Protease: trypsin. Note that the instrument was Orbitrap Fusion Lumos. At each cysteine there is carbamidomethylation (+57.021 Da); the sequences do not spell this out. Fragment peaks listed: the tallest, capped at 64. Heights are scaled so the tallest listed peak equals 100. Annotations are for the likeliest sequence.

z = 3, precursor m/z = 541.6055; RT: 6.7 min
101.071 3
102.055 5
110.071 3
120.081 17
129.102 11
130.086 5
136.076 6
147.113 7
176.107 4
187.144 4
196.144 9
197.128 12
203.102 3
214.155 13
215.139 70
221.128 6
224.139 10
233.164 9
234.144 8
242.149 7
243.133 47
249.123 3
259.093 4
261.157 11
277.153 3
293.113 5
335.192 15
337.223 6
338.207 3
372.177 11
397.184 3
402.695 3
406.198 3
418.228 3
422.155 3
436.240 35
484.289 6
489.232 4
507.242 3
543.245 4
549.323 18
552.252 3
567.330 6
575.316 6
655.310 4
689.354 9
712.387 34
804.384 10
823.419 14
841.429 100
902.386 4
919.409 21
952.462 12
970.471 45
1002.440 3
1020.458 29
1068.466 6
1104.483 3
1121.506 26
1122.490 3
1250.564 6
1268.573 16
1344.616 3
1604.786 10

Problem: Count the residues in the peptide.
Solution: 14 residues in total.

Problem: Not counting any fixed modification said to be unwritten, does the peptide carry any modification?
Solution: No modifications to list.

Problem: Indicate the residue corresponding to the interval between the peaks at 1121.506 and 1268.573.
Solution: It works out to 147.067, which fits phenylalanine (F) (residue mass 147.068).

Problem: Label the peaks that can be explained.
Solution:
1121.506 → y10
120.081 → immonium F
1268.573 → y11
214.155 → a2
261.157 → y2
129.102 → y1-H2O
804.384 → y7
224.139 → b2-H2O
689.354 → y6
147.113 → y1
242.149 → b2
484.289 → b4-H2O
575.316 → y5
1250.564 → y11-H2O
337.223 → b3-H2O
130.086 → y1-NH3
102.055 → immonium E
338.207 → b3-NH3
1104.483 → y10-NH3
552.252 → y10-H2O^2
402.695 → y7^2
101.071 → a1

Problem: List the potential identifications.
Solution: QLIFSTEDNGKENK, probability 95%

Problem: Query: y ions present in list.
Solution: y1, y2, y5, y6, y7, y10 and y11.

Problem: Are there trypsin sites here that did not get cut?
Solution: 1 missed, following K11.

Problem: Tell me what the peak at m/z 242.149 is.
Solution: m/z 242.149 represents b2, namely the first 2 residues (QL), charge 1+.